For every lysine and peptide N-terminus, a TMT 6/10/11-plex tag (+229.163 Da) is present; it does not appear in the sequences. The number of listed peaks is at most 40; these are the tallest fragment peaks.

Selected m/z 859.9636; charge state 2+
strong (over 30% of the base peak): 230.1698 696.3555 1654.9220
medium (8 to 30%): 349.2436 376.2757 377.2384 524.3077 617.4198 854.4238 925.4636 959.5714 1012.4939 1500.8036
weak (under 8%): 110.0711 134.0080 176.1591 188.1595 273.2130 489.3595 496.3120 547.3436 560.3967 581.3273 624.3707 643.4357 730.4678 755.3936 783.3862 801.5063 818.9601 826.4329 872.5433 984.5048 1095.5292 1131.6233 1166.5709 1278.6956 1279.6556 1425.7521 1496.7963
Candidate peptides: {"FFGDSAASM(ox)AIK": "confident, 99%"}
Formula: C72[13C]8H125N15[15N]2O22S
Theoretical neutral mass: 1717.9115 Da
Precursor mass error: +0.7 ppm
Intensity explained: 64%
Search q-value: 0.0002
Identified fragments: 230.1698 = intact tag | 349.2436 = a1+ | 376.2757 = y1+ | 377.2384 = b1+ | 489.3595 = y2+ | 496.3120 = a2+ | 524.3077 = b2+ | 560.3967 = y3+ | 581.3273 = b3+ | 643.4357 = y4-CH4SO+ | 696.3555 = b4+ | 730.4678 = y5-CH4SO+ | 755.3936 = a5+ | 783.3862 = b5+ | 801.5063 = y6-CH4SO+ | 826.4329 = a6+ | 854.4238 = b6+ | 872.5433 = y7-CH4SO+ | 925.4636 = b7+ | 959.5714 = y8-CH4SO+ | 984.5048 = a8+ | 1012.4939 = b8+ | 1095.5292 = b9-CH4SO+ | 1131.6233 = y10-CH4SO+ | 1166.5709 = b10-CH4SO+ | 1278.6956 = y11-CH4SO+ | 1279.6556 = b11-CH4SO+

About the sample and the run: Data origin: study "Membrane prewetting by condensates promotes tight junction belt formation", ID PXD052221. Material from Canis lupus familiaris was analysed. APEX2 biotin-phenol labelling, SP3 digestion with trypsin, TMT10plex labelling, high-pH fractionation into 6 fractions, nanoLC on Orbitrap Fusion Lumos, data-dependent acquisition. Conditions of this sample: strain: MDCK-II. Proteins were subjected to digestion with trypsin. Instrument of acquisition: Orbitrap Fusion Lumos.